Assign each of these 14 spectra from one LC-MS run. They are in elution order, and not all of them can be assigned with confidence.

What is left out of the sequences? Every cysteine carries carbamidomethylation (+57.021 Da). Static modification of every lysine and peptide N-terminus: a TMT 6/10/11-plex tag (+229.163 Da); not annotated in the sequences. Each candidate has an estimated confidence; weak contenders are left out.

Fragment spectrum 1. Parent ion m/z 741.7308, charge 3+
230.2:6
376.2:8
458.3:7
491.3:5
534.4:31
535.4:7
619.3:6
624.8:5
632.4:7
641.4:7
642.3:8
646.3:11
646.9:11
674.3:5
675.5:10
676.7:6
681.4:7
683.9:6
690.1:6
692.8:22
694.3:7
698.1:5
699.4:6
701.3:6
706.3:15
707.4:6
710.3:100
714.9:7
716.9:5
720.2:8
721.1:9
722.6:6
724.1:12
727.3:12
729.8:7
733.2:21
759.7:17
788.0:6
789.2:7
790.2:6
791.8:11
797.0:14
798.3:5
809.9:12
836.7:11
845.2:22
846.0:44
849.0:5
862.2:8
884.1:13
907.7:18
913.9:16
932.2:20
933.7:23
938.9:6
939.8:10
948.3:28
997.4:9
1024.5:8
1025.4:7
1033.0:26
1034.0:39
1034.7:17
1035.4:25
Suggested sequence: VQNAGYSVSRPEGDTGK (0.99)
Assigned peaks: y1 376.2 | y3 534.4 | y5 706.3 | y7 932.2 | y13++ 791.8 | y15++ 884.1 | y16++ 948.3 | b4 642.3 | b5 699.4 | b10++ 646.3 | b12++ 759.7 | b13++ 788.0 | y3 isotope 535.4 | y5 isotope 707.4

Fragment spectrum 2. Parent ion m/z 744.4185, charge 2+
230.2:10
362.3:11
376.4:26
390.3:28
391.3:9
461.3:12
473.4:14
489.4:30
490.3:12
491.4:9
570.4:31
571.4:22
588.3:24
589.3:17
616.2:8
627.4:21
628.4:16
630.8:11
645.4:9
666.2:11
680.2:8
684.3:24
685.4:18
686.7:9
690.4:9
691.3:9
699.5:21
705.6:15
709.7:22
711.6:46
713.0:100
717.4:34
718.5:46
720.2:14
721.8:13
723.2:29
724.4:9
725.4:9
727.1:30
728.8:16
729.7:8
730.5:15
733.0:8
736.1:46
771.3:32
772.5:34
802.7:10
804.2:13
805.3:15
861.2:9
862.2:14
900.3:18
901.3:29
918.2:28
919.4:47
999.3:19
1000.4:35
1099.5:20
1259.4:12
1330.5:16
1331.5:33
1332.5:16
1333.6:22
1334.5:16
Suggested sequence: CVVESGGPPK (0.99)
Assigned peaks: y1 376.4 | y2 473.4 | y3 570.4 | y4 627.4 | y5 684.3 | y6 771.3 | b1 390.3 | b2 489.4 | b3 588.3 | b4 717.4 | b5 804.2 | a1 362.3 | a2 461.3 | y7 or b7-H2O 900.3 | b1 isotope 391.3 | b2 isotope 490.3

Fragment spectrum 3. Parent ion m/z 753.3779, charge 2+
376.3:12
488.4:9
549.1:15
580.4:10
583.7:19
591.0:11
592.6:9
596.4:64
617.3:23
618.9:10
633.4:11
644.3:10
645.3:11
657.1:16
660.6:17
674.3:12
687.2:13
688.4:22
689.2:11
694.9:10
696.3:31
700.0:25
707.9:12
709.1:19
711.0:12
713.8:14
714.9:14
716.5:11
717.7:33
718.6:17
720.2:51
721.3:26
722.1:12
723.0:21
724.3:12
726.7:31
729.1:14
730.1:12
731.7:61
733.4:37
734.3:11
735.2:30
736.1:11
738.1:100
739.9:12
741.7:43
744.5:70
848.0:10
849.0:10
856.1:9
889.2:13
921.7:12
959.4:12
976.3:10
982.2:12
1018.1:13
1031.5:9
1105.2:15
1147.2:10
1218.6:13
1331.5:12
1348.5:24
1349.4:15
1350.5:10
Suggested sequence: EEEACQELLR (0.90)
Assigned peaks: b2 488.4 | b3 617.3 | b4 688.4 | b6 976.3 | b8 1218.6 | b9 1331.5 | b6-NH3 959.4 | precursor-H2O++ 744.5 | b4 isotope 689.2

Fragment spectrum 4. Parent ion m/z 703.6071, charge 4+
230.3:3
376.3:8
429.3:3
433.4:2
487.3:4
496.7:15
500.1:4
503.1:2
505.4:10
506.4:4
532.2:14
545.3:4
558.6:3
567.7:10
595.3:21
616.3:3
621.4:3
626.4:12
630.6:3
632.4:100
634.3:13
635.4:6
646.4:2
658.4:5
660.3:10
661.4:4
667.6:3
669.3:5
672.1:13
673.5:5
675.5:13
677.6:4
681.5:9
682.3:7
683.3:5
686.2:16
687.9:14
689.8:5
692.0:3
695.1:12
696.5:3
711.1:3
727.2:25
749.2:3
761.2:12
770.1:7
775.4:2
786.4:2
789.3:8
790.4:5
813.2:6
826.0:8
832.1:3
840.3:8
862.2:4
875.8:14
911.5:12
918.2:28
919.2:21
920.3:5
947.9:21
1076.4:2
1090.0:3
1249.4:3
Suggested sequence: TETVEEPM(ox)EEEEAAKEEK (0.99)
Assigned peaks: y1 376.3 | y2 505.4 | y3 634.3 | y4++ 496.7 | y5++ 532.2 | y6++ 567.7 | y8++ 696.5 | y9++ 761.2 | y12++ 947.9 | y14++ 1076.4 | b4 660.3 | b5 789.3 | b6 918.2 | b9++ 646.4 | b11++ 775.4 | b13++ 875.8 | y3-H2O 616.3 | y2 isotope 506.4 | y3 isotope 635.4 | b4 isotope 661.4 | b5 isotope 790.4 | b6 isotope 919.2

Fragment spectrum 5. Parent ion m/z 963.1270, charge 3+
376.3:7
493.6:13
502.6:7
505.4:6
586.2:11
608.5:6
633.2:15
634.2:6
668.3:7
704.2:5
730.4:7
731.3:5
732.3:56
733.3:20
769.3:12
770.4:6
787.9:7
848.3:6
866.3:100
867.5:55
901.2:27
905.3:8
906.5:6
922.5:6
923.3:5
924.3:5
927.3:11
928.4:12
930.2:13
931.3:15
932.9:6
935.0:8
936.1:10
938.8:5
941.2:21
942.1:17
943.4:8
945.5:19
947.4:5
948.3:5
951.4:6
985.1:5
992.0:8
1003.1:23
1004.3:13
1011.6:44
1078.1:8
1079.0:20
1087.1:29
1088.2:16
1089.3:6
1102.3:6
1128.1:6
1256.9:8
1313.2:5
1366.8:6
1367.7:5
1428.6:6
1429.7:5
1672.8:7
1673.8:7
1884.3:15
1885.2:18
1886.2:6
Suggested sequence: NCEVPEEPEDEDLVHPTYEK (0.99)
Assigned peaks: y1 376.3 | y2 505.4 | y3 668.3 | y4 769.3 | y5 866.3 | y8++ 608.5 | y10++ 730.4 | y11++ 787.9 | y13++ 901.2 | y17++ 1128.1 | b3 633.2 | b4 732.3 | b7 1087.1 | b10 1428.6 | b12 1672.8 | b15++ 1011.6 | a4 704.2 | b3 isotope 634.2 | b4 isotope 733.3 | y5 isotope 867.5 | b7 isotope 1088.2 | b10 isotope 1429.7 | b12 isotope 1673.8

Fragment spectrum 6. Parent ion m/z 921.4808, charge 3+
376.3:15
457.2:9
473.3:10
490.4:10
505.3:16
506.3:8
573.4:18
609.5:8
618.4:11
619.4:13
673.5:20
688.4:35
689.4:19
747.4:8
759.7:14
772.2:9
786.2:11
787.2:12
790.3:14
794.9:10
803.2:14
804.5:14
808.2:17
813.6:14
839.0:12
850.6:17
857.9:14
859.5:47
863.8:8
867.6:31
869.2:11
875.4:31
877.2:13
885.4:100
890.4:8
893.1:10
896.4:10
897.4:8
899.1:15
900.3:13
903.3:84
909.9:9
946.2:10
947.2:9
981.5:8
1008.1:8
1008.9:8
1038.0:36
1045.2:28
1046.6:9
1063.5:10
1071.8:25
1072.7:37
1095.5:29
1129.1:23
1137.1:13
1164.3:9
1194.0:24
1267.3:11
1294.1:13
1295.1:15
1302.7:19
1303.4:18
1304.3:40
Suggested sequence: DLDDIEDENEQLKQENK (0.99)
Assigned peaks: y1 376.3 | y2 490.4 | y3 619.4 | y4 747.4 | y6++ 609.5 | y7++ 673.5 | y9++ 794.9 | y10++ 859.5 | y12++ 981.5 | y13++ 1038.0 | y14++ 1095.5 | b3 573.4 | b4 688.4 | b13++ 1008.9 | b14++ 1072.7 | b15++ 1137.1 | b16++ 1194.0 | y2-NH3 473.3 | b4 isotope 689.4

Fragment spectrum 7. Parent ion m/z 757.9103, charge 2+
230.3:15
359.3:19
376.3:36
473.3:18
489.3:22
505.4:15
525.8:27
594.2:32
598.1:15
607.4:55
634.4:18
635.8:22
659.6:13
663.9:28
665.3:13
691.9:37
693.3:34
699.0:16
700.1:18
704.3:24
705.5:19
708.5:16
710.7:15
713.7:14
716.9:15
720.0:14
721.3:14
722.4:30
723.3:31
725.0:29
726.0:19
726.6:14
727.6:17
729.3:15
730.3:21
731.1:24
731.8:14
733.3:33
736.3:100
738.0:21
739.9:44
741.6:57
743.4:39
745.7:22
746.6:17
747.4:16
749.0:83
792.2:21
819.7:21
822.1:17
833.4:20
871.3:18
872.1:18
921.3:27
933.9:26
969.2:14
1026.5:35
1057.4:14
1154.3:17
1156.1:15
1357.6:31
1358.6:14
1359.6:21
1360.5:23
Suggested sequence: MQGFVESMK (0.99)
Assigned peaks: y1 376.3 | y3 594.2 | y4 723.3 | y7 1026.5 | b4 693.3 | b5 792.2 | b6 921.3 | y1-NH3 359.3 | b2 or y2-H2O 489.3 | precursor-H2O++ 749.0

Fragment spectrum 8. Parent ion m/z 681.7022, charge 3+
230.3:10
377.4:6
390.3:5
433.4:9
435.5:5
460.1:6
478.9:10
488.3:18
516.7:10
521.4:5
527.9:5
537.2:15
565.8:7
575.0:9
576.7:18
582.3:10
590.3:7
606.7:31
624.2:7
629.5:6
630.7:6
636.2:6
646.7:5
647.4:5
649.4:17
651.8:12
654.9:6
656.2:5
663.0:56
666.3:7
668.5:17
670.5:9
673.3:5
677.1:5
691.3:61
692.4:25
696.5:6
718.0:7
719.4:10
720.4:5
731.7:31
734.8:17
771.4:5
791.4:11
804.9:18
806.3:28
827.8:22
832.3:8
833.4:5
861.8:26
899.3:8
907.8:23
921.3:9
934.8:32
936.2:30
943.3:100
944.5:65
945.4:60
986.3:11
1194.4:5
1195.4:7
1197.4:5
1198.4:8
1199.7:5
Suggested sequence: CGEDYKLHFIFR (0.99)
Assigned peaks: y3 435.5 | y4 582.3 | y5 719.4 | y6 832.3 | y8++ 677.1 | y9++ 734.8 | y11++ 827.8 | b1 390.3 | b4 691.3 | b6++ 606.7 | b7++ 663.0 | b8++ 731.7 | b9++ 804.9 | b9+++ 537.2 | b10++ 861.8 | b10+++ 575.0 | b11++ 934.8 | b4-H2O 673.3 | b4 isotope 692.4 | y5 isotope 720.4 | y6 isotope 833.4

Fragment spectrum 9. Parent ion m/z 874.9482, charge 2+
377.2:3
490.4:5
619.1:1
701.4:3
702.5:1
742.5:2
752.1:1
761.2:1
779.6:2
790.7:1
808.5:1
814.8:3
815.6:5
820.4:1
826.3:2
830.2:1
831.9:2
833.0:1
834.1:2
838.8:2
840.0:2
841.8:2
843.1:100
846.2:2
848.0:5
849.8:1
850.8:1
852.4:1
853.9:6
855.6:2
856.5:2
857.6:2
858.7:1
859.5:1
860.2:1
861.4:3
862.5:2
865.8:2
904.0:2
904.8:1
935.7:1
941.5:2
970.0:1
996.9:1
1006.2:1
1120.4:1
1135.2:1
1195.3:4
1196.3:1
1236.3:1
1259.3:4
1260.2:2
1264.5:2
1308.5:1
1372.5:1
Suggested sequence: FLPSYQAVEYM(ox)R (0.65)
Assigned peaks: b1 377.2 | b2 490.4 | b9 1264.5 | precursor-H2O++ 865.8

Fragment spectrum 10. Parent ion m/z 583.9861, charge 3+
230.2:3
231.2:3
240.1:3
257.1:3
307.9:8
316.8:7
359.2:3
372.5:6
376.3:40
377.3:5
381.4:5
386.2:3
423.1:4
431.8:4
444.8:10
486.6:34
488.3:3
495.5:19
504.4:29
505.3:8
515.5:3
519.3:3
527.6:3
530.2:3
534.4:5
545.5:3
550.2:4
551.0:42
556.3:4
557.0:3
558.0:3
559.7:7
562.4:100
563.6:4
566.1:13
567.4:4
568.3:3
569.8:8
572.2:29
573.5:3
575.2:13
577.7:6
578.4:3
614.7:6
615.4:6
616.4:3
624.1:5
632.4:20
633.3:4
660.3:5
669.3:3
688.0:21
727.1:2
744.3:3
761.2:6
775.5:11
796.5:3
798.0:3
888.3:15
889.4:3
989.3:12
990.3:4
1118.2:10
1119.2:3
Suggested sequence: MDLADLTEQQK (0.99)
Assigned peaks: y1 376.3 | y2 504.4 | y3 632.4 | y4 761.2 | y5++ 431.8 | y6++ 488.3 | b4 660.3 | b5 775.5 | b6 888.3 | b6++ 444.8 | b7 989.3 | b7++ 495.5 | b8 1118.2 | b10++ 688.0 | y4-NH3 744.3 | b7-H2O++ 486.6 | b8-H2O++ 551.0 | y8-H2O++ or b3-NH3 572.2 | y1 isotope 377.3 | y2 isotope 505.3 | y3 isotope 633.3 | b6 isotope 889.4 | b7 isotope 990.3 | b8 isotope 1119.2

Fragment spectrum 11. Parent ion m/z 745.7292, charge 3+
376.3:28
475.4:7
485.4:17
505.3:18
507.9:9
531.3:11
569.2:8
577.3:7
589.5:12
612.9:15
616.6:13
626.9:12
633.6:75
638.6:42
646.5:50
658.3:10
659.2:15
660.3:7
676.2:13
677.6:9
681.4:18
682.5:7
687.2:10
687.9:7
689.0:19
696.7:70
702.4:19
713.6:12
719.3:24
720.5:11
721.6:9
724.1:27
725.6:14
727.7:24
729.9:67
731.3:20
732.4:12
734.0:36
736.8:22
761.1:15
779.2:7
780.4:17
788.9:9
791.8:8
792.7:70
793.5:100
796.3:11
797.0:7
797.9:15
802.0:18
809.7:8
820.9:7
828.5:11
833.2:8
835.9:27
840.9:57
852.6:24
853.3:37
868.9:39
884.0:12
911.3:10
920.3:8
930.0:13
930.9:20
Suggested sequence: GVVPVVMDCESTVQEK (0.90)
Assigned peaks: y1 376.3 | y2 505.3 | y3 633.6 | b3 485.4 | b5 681.4 | b6 780.4 | b10++ 658.3 | b13++ 802.0 | b5 isotope 682.5

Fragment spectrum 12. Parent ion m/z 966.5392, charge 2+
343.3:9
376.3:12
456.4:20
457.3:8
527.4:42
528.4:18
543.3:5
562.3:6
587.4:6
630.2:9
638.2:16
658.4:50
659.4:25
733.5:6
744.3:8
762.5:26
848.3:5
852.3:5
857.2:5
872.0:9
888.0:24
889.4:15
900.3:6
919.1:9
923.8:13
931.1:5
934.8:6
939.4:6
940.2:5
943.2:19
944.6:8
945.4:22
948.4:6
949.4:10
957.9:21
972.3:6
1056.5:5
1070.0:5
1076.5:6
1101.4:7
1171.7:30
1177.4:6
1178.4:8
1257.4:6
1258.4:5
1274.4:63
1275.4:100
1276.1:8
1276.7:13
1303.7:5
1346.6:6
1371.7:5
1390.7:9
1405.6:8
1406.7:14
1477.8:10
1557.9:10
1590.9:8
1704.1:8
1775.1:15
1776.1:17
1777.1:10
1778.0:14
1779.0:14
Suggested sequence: LLAMPPNETCTVK (0.99)
Assigned peaks: y1 376.3 | y9 1274.4 | y9++ 638.2 | y10 1405.6 | b1 343.3 | b2 456.4 | b3 527.4 | b4 658.4 | y6-NH3 or b7-NH3 949.4 | precursor-H2O++ 957.9 | b3 isotope 528.4 | b4 isotope 659.4

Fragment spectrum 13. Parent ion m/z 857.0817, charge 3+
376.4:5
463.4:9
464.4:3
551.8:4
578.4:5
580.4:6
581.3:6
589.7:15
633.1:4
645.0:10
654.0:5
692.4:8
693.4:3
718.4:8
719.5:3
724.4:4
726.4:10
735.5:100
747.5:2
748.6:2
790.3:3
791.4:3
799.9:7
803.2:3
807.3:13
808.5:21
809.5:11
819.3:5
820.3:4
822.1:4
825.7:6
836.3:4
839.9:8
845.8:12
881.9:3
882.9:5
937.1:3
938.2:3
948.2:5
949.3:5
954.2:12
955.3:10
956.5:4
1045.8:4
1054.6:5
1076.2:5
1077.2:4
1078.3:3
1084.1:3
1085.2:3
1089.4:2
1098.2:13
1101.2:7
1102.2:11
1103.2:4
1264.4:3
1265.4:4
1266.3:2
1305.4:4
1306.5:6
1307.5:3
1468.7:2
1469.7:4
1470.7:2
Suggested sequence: QSCITEQTQYFFDNDSK (0.99)
Assigned peaks: y1 376.4 | y2 463.4 | y3 578.4 | y4 692.4 | y5 807.3 | y6 954.2 | y8 1264.4 | y10++ 747.5 | b4 718.4 | b5 819.3 | b8++ 589.7 | b10 1468.7 | b11++ 808.5 | b12++ 881.9 | y5-NH3 790.3 | y2 isotope 464.4 | y4 isotope 693.4 | b4 isotope 719.5

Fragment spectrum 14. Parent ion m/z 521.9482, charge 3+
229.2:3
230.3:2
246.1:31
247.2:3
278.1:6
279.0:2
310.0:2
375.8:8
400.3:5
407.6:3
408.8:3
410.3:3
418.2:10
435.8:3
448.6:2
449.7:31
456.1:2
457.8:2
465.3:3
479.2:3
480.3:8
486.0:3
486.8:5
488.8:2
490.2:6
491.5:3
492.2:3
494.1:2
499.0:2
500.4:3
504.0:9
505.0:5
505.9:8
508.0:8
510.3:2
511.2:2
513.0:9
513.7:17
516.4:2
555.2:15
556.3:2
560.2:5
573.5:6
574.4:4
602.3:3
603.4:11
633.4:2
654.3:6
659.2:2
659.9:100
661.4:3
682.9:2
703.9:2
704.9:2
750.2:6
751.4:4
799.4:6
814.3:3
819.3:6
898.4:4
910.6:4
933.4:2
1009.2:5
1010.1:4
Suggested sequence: FLLFCVHGDAR (0.99)
Assigned peaks: y2 246.1 | y4 418.2 | y5 555.2 | y5++ 278.1 | y6 654.3 | y7 814.3 | y7++ 407.6 | b2 490.2 | b3 603.4 | b8++ 602.3 | b9++ 659.9 | y5 isotope 556.3

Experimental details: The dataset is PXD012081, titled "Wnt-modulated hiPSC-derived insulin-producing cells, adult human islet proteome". The specimen is from Homo sapiens. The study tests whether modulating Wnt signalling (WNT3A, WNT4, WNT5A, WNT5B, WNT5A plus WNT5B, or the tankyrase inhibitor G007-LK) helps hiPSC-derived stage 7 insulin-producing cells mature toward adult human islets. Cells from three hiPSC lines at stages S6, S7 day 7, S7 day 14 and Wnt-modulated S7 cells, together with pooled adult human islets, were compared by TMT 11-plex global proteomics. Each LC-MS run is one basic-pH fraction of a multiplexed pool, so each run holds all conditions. Sample details: run type: fraction series; material: hiPSC-derived pancreatic endocrine cells and adult pancreatic islets (mixed in TMT pool); extract: basic pH reversed-phase peptide fraction. Proteins were proteolysed with trypsin. How were the spectra acquired? On Orbitrap Fusion, using CID. Fragment tolerance: 0.5 m/z.